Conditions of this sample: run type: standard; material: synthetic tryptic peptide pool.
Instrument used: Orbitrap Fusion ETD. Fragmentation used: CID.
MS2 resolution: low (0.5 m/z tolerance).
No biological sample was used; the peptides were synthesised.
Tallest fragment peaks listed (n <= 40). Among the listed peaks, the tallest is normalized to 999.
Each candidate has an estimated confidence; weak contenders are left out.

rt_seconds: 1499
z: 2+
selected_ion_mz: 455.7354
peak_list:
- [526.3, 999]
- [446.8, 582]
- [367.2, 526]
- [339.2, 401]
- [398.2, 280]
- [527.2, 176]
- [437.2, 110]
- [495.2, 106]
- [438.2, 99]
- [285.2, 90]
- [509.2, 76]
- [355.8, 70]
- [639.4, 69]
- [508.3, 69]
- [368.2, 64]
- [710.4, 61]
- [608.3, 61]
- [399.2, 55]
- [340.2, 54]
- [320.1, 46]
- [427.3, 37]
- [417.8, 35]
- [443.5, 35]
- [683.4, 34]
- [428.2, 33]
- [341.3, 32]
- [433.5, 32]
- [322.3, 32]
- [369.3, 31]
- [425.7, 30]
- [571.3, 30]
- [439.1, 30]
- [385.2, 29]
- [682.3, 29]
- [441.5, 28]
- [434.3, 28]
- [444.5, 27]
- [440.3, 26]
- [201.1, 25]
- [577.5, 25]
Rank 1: EAAIQLHE
Probability correct: 99%
PTMs: none
Molecular formula: C39H63N11O14
Calculated mass: 909.4556 Da
Precursor mass error: +0.7 ppm
Share of listed intensity explained: 72%
Fragment matches: 201.1 b2 | 285.2 y2 | 320.1 y5^2 | 367.2 b4-H2O | 368.2 b4-H2O M+1 | 385.2 b4 | 398.2 y3 | 399.2 y3 M+1 | 446.8 prec-H2O^2 | 495.2 b5-H2O | 508.3 y4-H2O | 509.2 y4-NH3 | 526.3 y4 | 527.2 y4 M+1 | 608.3 b6-H2O | 639.4 y5 | 710.4 y6